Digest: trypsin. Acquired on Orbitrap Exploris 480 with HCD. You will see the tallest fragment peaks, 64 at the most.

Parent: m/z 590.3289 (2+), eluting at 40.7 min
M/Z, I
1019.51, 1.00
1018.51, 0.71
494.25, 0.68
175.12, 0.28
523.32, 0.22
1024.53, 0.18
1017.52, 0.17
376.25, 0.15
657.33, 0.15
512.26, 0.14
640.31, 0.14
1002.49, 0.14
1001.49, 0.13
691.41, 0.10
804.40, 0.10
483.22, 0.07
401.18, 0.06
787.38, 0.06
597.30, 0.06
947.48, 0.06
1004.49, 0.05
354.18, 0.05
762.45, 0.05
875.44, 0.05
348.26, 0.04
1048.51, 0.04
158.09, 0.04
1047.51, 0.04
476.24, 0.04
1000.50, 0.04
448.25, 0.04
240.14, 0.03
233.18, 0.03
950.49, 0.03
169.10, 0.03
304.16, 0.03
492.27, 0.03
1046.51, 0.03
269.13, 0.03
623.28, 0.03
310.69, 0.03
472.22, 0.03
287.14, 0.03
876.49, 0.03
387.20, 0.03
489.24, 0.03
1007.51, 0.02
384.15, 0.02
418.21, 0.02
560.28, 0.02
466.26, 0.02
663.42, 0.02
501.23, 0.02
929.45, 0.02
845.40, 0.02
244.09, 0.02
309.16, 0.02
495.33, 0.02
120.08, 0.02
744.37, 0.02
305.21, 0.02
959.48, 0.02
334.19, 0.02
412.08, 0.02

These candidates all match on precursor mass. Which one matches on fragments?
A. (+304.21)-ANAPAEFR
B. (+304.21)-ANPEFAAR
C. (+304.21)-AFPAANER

Answer: C, (+304.21)-AFPAANER. b and y ions with a match: 3 for A, 3 for B and 12 for C.

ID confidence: confident
Annotation: 175.12 = y1, 523.32 = b2, 376.25 = b1, 657.33 = y6, 640.31 = y6-17, 691.41 = b4, 804.40 = y7, 483.22 = PAANE internal, 401.18 = y3-17, 787.38 = y7-17, 354.18 = PAAN internal, 762.45 = b5, 348.26 = a1, 158.09 = y1-17, 240.14 = PAA internal, 304.16 = y2, 472.22 = y4-17, 287.14 = y2-17, 876.49 = b6, 387.20 = FPAA internal, 489.24 = y4, 418.21 = y3, 560.28 = y5, 663.42 = a4, 495.33 = a2, 120.08 = imm. F, 305.21 = whole tag